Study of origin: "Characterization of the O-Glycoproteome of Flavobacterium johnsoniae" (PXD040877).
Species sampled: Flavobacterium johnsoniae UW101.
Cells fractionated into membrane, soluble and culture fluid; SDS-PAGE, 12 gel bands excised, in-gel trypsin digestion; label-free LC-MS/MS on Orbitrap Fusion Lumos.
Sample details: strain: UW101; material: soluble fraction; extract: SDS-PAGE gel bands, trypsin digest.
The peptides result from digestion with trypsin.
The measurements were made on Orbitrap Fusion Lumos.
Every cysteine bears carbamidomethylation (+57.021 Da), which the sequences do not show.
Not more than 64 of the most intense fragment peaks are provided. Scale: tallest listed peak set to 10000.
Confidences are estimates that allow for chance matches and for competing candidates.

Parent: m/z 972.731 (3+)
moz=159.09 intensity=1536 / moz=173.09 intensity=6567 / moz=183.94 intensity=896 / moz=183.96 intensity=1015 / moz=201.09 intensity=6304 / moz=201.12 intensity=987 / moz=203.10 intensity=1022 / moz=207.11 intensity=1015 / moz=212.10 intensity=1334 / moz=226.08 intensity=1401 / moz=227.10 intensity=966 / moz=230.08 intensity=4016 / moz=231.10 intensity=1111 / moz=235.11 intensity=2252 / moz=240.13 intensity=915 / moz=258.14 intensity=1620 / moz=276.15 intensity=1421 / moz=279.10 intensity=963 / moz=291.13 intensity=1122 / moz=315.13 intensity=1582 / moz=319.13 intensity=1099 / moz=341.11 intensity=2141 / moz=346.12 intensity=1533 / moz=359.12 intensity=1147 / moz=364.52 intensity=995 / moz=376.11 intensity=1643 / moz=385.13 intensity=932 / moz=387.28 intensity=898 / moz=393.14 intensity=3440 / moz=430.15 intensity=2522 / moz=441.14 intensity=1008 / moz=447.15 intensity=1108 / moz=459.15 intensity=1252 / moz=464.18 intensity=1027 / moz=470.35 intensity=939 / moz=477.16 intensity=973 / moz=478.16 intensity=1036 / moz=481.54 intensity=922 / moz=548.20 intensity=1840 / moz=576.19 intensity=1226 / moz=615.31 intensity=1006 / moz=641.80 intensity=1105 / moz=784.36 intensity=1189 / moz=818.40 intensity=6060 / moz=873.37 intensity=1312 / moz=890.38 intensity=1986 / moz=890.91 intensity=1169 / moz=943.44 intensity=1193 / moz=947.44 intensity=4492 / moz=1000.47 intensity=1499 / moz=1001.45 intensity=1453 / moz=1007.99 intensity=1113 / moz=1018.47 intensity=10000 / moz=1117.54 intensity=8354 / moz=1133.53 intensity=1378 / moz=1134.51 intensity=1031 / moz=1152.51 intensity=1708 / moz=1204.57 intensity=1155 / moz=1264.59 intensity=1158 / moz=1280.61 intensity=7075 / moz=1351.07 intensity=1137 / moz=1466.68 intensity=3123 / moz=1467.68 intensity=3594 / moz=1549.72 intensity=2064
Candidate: AENDYATEDFM(ox)M(ox)WYVAEQREEEK
ID confidence: 99%
Modified residues: oxidation on M11 and oxidation on M12 | Formula: C125H178N30O47S2 | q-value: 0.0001 | Source protein: Ferritin (Fjoh_0690, A5FM49) | Residues: 119-141 | Species: Flavobacterium johnsoniae | Precursor neutral mass: 2915.171 Da | Order taken from the database: A1-E2, Y5-M12, Q18-E20, E22-K23
Fragment annotation:
- 159.09: W immonium
- 173.09: a2+
- 201.09: b2+
- 203.10: y3++
- 207.11: internal YA-CO
- 230.08: internal ND
- 231.10: internal TE
- 235.11: internal YA
- 258.14: y2-H2O+
- 276.15: y2+
- 279.10: internal DY
- 315.13: b3+
- 341.11: internal END-H2O
- 346.12: internal TED
- 359.12: internal END
- 393.14: internal NDY
- 430.15: b4+
- 464.18: internal NDYA
- 576.19: b5-NH3+
- 818.40: y6+
- 947.44: y7+
- 1000.47: y8-H2O+
- 1001.45: y8-NH3+
- 1018.47: y8+
- 1117.54: y9+
- 1280.61: y10+
- 1466.68: y11+
- 1467.68: y11+ M+1
- 1549.72: y12-CH4SO+